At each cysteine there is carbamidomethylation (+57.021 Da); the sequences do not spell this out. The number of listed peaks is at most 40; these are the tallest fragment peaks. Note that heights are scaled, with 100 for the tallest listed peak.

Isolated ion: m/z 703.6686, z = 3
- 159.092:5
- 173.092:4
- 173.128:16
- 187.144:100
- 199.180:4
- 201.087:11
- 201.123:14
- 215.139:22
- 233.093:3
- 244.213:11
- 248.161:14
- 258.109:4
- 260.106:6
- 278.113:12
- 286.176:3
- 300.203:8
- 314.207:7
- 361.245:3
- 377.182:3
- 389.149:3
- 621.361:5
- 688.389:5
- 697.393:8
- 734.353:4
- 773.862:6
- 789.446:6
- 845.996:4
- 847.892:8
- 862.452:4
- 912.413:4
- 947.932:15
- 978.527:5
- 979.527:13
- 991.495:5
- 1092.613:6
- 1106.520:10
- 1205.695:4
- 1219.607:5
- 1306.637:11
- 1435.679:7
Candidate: TIAEMQESIDEKEDEITK
Probability correct: 0.99
Other possibilities: nothing close
Modified residues: none
Molecular formula: C87H145N21O37S
Mass error: +0.4 ppm
Bond coverage: 12 of 17
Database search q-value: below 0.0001
Protein match: Myosin heavy chain (EHI_110180, C4LU72)
Residues: 1000-1017
Taxon: Entamoeba histolytica
Residues the ladder does not order: T1-I2, M5-Q6, E13-E15, T17-K18
Explained peaks: 173.092 is int(AE-CO), 173.128 is int(SI-CO), 187.144 is a2, 201.087 is int(AE), 201.123 is int(SI), 215.139 is b2, 248.161 is y2, 258.109 is int(QE), 260.106 is int(MQ), 286.176 is b3, 361.245 is y3, 389.149 is int(EMQ), 734.353 is y6, 773.862 is y13-NH3²⁺, 847.892 is y14²⁺, 862.452 is y7, 912.413 is y15²⁺, 947.932 is y16²⁺, 991.495 is y8, 1106.520 is y9, 1219.607 is y10, 1306.637 is y11, 1435.679 is y12

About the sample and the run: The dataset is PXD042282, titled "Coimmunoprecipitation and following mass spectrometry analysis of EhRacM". Species: Entamoeba histolytica HM-1:IMSS. Sample conditions: strain: HM-1:IMSS; material: trophozoites; genotype: empty vector (pEhEx-HA mock); treatment: DSP crosslinking; medium: BIS medium; extract: anti-HA co-immunoprecipitation eluate. Digestion protease: trypsin. MS used: Orbitrap Fusion Lumos.